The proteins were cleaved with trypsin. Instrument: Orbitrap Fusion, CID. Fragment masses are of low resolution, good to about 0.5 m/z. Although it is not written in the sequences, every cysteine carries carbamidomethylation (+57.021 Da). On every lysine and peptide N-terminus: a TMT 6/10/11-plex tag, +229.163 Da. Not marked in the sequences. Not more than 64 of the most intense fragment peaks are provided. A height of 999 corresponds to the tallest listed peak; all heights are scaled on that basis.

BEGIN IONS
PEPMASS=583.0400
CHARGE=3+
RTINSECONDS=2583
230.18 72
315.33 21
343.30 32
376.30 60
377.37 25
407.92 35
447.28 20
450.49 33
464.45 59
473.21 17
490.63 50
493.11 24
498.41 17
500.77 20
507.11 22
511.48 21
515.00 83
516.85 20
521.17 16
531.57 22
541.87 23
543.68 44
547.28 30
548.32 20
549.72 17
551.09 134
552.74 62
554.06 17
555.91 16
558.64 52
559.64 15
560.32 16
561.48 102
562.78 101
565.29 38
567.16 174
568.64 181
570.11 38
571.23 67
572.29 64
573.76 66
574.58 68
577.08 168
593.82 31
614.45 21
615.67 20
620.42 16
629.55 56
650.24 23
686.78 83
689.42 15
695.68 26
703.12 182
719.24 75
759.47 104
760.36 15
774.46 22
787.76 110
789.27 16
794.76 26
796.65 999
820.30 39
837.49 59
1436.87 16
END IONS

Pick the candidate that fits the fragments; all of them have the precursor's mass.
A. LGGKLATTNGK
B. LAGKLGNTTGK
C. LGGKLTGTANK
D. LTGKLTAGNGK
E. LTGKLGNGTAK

It's C: LGGKLTGTANK. Count the b and y ions that match: 8 for A, 4 for B, 14 for C, 6 for D and 9 for E.

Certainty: near certain, 99%
Peak annotations:
a1 315.33
b1 343.30
y1 376.30
b4^2 407.92
b5^2 464.45
b6^2 515.00
b7^2 543.68
y3 561.48
precursor-H2O^3 577.08
b9^2 629.55
b10^2 686.78
y10^2 703.12
b4-H2O 796.65